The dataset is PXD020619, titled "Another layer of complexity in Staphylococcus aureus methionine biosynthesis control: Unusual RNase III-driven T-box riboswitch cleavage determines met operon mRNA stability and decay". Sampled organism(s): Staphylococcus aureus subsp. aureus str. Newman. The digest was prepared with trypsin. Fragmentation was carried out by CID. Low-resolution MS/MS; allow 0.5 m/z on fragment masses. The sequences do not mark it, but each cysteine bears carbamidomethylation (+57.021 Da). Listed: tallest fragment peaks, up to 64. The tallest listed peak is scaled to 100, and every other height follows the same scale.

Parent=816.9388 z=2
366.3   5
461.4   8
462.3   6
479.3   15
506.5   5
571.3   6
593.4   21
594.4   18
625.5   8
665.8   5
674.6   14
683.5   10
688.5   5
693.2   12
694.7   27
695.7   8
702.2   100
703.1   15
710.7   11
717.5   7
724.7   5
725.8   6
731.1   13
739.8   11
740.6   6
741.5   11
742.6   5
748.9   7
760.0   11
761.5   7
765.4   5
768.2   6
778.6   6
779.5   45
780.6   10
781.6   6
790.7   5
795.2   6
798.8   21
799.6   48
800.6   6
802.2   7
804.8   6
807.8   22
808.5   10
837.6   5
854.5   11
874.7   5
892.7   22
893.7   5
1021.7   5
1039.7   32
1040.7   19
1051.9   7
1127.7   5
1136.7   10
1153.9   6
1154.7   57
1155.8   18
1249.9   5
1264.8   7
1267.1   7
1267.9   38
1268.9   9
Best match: NDK(+8)IDFIWSHTLK(+8)
Estimated probability: 99%
Modifications: a heavy SILAC label on K3 and a heavy SILAC label on K13 | Formula: C63[13C]12H113N15[15N]4O21 | Calculated mass: 1631.8642 Da | Precursor error: -0.7 ppm | Share of listed intensity explained: 51% | Backbone bonds with an ion: 10 of 12 | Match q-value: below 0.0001 | Species: Staphylococcus aureus | Measured neutral mass: 1631.863 Da | Stretches of unproven order: D2-K3, L12-K13
Assigned peaks: 366.3 b3, 461.4 b4-H2O, 479.3 b4, 506.5 y4, 593.4 y5, 594.4 b5, 683.5 b11 2+, 741.5 b6, 742.6 b6 isotope, 760.0 y12 2+, 761.5 y6-H2O, 779.5 y6, 780.6 y6 isotope, 807.8 prec-H2O 2+, 837.6 b7-NH3, 854.5 b7, 892.7 y7, 893.7 y7 isotope, 1021.7 y8-H2O, 1039.7 y8, 1040.7 b8, 1127.7 b9, 1136.7 y9-H2O, 1154.7 y9, 1155.8 y9 isotope, 1249.9 y10-H2O, 1264.8 b10, 1267.9 y10, 1268.9 y10 isotope